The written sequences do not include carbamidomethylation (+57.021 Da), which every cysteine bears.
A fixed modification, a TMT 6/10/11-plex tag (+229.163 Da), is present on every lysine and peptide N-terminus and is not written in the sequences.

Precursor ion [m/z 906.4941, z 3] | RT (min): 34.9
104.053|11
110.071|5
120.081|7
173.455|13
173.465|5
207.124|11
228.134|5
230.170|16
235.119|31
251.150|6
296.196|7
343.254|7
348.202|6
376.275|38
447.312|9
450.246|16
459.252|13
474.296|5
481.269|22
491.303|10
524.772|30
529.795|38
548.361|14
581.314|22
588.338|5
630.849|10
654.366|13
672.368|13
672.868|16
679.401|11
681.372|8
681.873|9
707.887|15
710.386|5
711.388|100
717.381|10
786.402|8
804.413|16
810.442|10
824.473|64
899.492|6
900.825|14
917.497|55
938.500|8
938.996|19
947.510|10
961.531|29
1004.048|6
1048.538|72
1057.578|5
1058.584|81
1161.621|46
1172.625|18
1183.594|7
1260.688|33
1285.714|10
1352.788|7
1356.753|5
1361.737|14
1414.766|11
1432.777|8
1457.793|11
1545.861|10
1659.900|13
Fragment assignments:
376.275  y1 +K
491.303  y2 +D
654.366  y3 +Y
711.388  y4 +G
824.473  y5 +I
961.531  y6 +H
481.269  y6²⁺
1058.584  y7 +P
529.795  y7²⁺
1172.625  y8 +N
1285.714  y9 +L
1356.753  y10 +A
1457.793  y11 +T
343.254  b1 +L
474.296  b2 +M
588.338  b3 +N
717.381  b4 +E
804.413  b5 +S
917.497  b6 +L
1048.538  b7 +M
1161.621  b8 +L
1260.688  b9 +V
1361.737  b10 +T
1432.777  b11 +A
1545.861  b12 +L
1659.900  b13 +N
947.510  b15²⁺ +PH
1004.048  b16²⁺ +I
786.402  b5-H2O
899.492  b6-H2O
1414.766  b11-H2O
938.500  b15-H2O²⁺
938.996  b15-NH3²⁺
900.825  parent-NH3³⁺
207.124  int PH-CO
228.134  int LN
235.119  int PH
251.150  int HI
348.202  int PHI
104.053  imm. M
110.071  imm. H
230.170  cleaved tag
Ranking:
1. LMNESLMLVTALNPHIGYDK (confident, 99%)
Modified residues: only the fixed ones
Elemental formula: C116[13C]8H203N27[15N]2O34S2
Precursor error: -3.4 ppm
Share of listed intensity explained: 78%
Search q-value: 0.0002
Protein match: Fumarate hydratase, mitochondrial (FH, P07954)
Organism: Homo sapiens
Stretches of unproven order: none

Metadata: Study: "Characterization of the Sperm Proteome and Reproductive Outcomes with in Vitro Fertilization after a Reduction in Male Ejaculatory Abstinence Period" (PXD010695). Sampled organism(s): Homo sapiens. The sample: material: sperm from semen; clinical group: normal. The protease here was trypsin. Spectra from Orbitrap Fusion, fragmentation method HCD.